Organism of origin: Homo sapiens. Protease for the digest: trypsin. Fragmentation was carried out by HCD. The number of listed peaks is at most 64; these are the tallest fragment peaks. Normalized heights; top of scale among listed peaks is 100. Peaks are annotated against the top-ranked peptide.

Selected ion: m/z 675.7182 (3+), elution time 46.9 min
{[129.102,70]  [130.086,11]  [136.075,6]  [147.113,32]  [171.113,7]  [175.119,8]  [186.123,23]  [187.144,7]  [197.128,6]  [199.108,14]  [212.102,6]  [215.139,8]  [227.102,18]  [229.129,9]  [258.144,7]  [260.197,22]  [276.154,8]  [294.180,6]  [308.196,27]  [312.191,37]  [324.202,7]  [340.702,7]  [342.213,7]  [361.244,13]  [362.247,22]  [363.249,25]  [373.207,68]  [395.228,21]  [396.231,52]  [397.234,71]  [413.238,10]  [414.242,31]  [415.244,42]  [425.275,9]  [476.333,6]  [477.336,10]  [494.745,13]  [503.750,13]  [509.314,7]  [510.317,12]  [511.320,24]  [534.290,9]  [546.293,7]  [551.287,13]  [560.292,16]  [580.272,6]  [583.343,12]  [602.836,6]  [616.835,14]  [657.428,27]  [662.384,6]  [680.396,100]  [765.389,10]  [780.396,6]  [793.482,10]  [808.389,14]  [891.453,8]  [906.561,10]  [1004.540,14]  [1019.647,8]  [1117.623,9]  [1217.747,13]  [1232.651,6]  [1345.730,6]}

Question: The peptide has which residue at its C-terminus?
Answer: K = lysine.

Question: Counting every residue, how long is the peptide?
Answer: A total of 18 residues.

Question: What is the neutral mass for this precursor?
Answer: 2024.133 Da, found by subtracting 1.00728 from the m/z and multiplying the difference by 3.

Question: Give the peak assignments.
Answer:
y1-H2O 129.102
y1-NH3 130.086
y1 147.113
b2-NH3 212.102
b2 229.129
y2-H2O 258.144
y2 276.154
int PTL-H2O 294.180
int IPP 308.196
int PTL 312.191
b3-H2O 324.202
y6^2+ 340.702
b3 342.213
y3 373.207
int PTLI 425.275
b9-H2O^2+ 494.745
b9^2+ 503.750
int PPLPE 534.290
b10-H2O^2+ 551.287
b10^2+ 560.292
y5 583.343
b11^2+ 616.835
y6-H2O 662.384
y6 680.396
a7 780.396
y7 793.482
b7 808.389
y8 906.561
y9 1019.647
y11 1217.747
b11 1232.651

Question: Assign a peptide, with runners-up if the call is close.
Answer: [+43.0058]-GKLEEAHPTLIIPPLPEK, 0.99